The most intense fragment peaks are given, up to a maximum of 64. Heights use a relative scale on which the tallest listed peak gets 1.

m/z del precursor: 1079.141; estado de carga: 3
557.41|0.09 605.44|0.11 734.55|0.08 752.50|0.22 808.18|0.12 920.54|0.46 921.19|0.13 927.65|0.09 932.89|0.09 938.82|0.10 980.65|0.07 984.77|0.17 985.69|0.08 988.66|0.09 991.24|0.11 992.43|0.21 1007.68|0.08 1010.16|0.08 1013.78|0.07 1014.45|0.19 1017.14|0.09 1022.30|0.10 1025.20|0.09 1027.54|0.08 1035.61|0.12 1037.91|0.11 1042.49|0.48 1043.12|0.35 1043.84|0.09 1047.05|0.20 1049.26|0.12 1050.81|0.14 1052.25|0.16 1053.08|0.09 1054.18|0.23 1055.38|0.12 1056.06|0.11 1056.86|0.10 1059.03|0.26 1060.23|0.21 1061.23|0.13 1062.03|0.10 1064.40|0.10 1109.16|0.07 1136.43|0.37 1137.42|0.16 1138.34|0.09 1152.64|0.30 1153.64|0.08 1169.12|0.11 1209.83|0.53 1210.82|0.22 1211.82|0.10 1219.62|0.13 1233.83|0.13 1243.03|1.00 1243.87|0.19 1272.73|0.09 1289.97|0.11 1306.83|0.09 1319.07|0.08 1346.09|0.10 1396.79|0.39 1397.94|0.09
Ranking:
1. M[Oxidation]YQGAGGAPGDMPM[Oxidation]PGAGAGGYPGAGGGGAGAGAGAGPK (80%)
2. MYQGAGGAPGDM[Oxidation]PM[Oxidation]PGAGAGGYPGAGGGGAGAGAGAGPK (5%)
3. something else (15%)
The site of the modification is ambiguous.
Protein: Uncharacterized protein (SELMODRAFT_187834, D8RBE2) | Residues: 614-652 | Taxon: Selaginella moellendorffii | Precursor neutral mass: 3234.401 Da
Identified fragments (top candidate): 557.41 = y7 | 752.50 = b8 | 808.18 = y22++ | 920.54 = y25++ | 927.65 = y13 | 984.77 = y14 | 985.69 = y14 13C | 1042.49 = y27++ | 1152.64 = b12 | 1153.64 = b12 13C | 1209.83 = y17 | 1210.82 = y17 13C | 1243.03 = y31++ | 1306.83 = y33++ | 1396.79 = b14 | 1397.94 = b14 13C

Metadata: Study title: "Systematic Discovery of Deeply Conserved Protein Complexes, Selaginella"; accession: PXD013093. Source species: Selaginella moellendorffii. Proteins were proteolysed with trypsin. These spectra were measured on Orbitrap Fusion Lumos. Expect fragment mass errors of up to 0.5 m/z.